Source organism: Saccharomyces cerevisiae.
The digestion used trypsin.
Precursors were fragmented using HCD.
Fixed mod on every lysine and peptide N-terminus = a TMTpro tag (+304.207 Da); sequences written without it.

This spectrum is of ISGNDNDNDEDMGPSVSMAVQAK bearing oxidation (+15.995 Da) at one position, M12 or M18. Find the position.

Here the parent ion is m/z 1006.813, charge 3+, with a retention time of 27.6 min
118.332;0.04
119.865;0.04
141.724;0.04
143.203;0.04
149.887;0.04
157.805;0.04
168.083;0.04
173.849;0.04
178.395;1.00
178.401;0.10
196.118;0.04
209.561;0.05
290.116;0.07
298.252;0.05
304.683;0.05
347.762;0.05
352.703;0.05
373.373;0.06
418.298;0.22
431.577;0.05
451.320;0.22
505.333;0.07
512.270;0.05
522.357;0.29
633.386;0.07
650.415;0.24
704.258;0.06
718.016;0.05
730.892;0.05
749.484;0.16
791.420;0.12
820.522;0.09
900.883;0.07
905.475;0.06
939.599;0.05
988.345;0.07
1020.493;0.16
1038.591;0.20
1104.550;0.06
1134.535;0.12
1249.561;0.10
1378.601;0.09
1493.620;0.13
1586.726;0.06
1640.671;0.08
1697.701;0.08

M12 is the site: ISGNDNDNDEDM(ox)GPSVSMAVQAK. y7 at 1038.591, b12 at 1640.671 and b13 at 1697.701 can be explained by M12 but not by M18.

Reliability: high
Ion assignments: y1 451.320 | y2 522.357 | y3 650.415 | y4 749.484 | y5 820.522 | y7 1038.591 | b1 418.298 | b2 505.333 | b5 791.420 | b7 1020.493 | b8 1134.535 | b9 1249.561 | b10 1378.601 | b11 1493.620 | b12 1640.671 | b13 1697.701 | y3-NH3 633.386 | int(SMA) 290.116